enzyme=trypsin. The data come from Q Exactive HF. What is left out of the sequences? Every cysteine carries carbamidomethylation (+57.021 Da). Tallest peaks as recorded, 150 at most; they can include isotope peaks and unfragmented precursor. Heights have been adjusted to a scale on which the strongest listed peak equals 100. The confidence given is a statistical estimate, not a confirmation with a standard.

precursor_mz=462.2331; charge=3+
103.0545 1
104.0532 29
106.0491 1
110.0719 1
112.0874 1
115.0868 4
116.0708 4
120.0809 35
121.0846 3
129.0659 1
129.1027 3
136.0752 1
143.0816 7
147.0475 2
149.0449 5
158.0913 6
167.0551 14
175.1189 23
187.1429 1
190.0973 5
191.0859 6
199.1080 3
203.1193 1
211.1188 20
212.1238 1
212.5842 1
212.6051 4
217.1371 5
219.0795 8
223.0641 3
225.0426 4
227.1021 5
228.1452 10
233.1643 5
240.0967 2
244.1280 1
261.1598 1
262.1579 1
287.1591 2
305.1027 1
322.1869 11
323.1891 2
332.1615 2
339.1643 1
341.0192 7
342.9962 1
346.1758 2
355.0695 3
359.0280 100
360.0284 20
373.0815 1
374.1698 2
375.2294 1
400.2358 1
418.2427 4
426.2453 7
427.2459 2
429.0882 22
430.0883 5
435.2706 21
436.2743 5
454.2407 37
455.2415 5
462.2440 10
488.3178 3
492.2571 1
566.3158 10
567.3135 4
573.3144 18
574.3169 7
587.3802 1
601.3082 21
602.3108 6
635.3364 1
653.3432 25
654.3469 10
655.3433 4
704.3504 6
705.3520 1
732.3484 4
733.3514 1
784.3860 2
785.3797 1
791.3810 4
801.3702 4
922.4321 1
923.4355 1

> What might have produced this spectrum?
ARPEFMSMLFR
Conf.: 99%

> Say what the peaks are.
y1 at 175.1189; y2 at 322.1869; y3 at 435.2706; y4 at 566.3158; y5 at 653.3432; y6 at 784.3860; b2 at 228.1452; b4 at 454.2407; b5 at 601.3082; b6 at 732.3484; y1-NH3 at 158.0913; y3-NH3 at 418.2427; y5-H2O at 635.3364; b2-NH3 at 211.1188; b7-H2O at 801.3702; a4 at 426.2453; a5 at 573.3144; a6 at 704.3504; MS-CO internal at 191.0859; PE-CO internal at 199.1080; MS internal at 219.0795; PE internal at 227.1021; LF-CO internal at 233.1643; LF internal at 261.1598; SML internal at 332.1615; PEF internal at 374.1698; M immonium at 104.0532; R-NH3 immonium at 112.0874; F immonium at 120.0809; F immonium 13C at 121.0846; b2-NH3 13C at 212.1238; y2 13C at 323.1891; a4 13C at 427.2459; y3 13C at 436.2743; b4 13C at 455.2415; a5 13C at 574.3169; b5 13C at 602.3108; y5 13C at 654.3469; a6 13C at 705.3520; b6 13C at 733.3514

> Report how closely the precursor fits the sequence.
The deviation from the calculated m/z of 462.2337 is -1.2 ppm.

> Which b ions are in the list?
b2, b4, b5 and b6.